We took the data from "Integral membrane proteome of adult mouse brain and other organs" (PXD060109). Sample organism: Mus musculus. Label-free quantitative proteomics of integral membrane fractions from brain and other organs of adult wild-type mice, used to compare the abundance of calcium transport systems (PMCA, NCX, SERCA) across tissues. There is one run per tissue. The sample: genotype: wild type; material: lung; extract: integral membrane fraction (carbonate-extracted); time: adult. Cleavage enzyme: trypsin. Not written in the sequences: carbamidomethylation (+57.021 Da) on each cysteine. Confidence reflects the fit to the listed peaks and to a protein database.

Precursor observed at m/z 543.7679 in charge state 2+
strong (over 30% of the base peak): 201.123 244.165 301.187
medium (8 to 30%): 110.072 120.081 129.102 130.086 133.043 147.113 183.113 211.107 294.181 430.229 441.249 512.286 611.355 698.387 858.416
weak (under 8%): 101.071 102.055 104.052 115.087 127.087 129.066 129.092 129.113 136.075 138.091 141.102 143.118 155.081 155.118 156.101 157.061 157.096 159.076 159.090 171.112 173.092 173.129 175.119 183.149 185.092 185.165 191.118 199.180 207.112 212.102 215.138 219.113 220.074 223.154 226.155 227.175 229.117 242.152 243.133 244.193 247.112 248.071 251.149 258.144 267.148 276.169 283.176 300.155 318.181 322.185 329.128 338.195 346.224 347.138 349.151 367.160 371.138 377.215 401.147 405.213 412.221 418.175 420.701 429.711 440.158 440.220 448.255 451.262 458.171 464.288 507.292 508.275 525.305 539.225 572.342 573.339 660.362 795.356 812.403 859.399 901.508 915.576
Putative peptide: EVCSVAFFK [0.99]
Mods: only the fixed ones
Monoisotopic mass: 1085.5216 Da
Share of listed intensity explained: 40%
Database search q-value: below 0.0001
Protein match: Aquaporin-5 (Aqp5, Q9WTY4)
Taxon: Mus musculus
Order not shown by the fragments: E1-V2
Assigned peaks:
mz,ion
102.06,a(1)
120.08,immonium F
129.10,y(1)-18
130.09,y(1)-17
133.04,immonium C(cam)
147.11,y(1)
201.12,a(2)
211.11,b(2)-18
229.12,b(2)
258.14,int(SVA)
276.17,y(2)-18
294.18,y(2)
318.18,int(VAF)
329.13,int(VCS-18)
347.14,int(VCS)
371.14,b(3)-18
405.21,int(SVAF)
418.18,int(CSVA)
429.71,y(7)(2+)
441.25,y(3)
458.17,b(4)-18
512.29,y(4)
611.36,y(5)
698.39,y(6)
858.42,y(7)